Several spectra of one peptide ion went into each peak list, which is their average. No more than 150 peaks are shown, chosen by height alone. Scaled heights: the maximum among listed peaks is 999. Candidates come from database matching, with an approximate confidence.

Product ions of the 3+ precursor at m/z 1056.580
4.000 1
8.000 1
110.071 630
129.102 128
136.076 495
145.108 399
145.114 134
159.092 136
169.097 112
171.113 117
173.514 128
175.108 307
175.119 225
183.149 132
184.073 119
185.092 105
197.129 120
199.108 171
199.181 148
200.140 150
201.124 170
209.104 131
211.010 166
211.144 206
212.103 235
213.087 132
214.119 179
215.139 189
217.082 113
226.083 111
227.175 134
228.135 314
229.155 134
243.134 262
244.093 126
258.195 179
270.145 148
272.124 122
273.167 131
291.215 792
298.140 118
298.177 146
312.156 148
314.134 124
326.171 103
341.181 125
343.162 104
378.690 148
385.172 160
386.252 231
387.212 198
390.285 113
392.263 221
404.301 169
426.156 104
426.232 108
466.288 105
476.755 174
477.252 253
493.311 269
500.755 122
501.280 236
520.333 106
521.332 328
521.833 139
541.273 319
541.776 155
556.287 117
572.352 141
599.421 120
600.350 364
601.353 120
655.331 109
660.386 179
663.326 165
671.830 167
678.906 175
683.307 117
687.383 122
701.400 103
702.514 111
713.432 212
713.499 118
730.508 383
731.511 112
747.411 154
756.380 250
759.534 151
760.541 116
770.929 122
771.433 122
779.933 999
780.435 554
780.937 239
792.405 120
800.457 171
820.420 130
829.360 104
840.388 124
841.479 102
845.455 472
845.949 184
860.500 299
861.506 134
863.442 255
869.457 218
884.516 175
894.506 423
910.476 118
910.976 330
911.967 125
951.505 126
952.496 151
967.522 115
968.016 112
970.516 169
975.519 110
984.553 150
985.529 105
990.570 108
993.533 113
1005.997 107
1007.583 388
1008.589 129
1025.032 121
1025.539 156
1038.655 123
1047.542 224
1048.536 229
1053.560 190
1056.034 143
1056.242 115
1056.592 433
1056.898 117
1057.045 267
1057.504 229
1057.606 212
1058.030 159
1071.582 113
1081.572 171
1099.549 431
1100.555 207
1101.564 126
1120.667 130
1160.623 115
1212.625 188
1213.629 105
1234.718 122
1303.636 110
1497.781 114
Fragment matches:
mz,ion
145.108,intact tag
291.215,y(1)
298.177,internal SIP
312.156,internal PVD
392.263,y(2)
493.311,y(3)
521.332,b(7)++
521.833,b(7)++ M+1
678.906,b(10)++
702.514,a(4)
730.508,b(4)
731.511,b(4) M+1
770.929,b(12)-H2O++
771.433,b(12)-H2O++ M+1
779.933,b(12)++
780.435,b(12)++ M+1
780.937,b(12)++ M+2
845.455,b(13)++
845.949,b(13)++ M+1
894.506,y(7)
910.976,b(14)++
967.522,b(15)++
968.016,b(15)++ M+1
990.570,y(8)-NH3
1007.583,y(8)
1008.589,y(8) M+1
1056.592,parent+++
1120.667,y(9)
1234.718,y(10)
Candidate sequences:
1. [iTRAQ4plex]-K[iTRAQ4plex]ISIPVDISDSDMMLNIINSSITTK[iTRAQ4plex] [very high, 98%]
PTMs: an iTRAQ 4-plex tag on the N-terminus, an iTRAQ 4-plex tag on K1 and an iTRAQ 4-plex tag on K25
Cleavages seen: 13 of 24

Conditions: The analysed material came from Plasmodium falciparum. Fragment ions were generated by HCD.